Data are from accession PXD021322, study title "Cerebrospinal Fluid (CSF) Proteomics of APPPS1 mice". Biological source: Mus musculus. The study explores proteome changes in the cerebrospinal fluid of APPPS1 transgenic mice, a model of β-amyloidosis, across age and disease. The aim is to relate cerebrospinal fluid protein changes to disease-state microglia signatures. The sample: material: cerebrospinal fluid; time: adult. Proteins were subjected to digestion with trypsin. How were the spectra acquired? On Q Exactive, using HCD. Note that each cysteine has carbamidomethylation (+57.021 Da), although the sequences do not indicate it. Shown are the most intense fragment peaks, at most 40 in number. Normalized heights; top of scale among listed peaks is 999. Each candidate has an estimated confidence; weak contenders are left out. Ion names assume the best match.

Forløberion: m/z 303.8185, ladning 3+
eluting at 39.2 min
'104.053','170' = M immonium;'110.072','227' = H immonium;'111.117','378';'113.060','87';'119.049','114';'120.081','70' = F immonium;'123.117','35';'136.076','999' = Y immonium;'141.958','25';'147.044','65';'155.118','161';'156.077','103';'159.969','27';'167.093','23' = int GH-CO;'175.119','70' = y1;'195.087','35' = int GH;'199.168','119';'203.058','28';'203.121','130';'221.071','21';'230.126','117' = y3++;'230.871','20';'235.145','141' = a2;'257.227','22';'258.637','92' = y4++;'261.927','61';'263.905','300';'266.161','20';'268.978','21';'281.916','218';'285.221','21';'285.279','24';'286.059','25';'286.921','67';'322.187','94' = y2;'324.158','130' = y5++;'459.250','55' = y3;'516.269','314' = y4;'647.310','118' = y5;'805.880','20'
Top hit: YVMGHFR
Certainty: 0.99
Elemental formula: C42H60N12O9S
Monoisotopic mass: 908.4327 Da
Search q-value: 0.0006
Source protein: Pro-opiomelanocortin (Pomc, P01193)
Protein positions: 77-83
Order not shown by the fragments: Y1-V2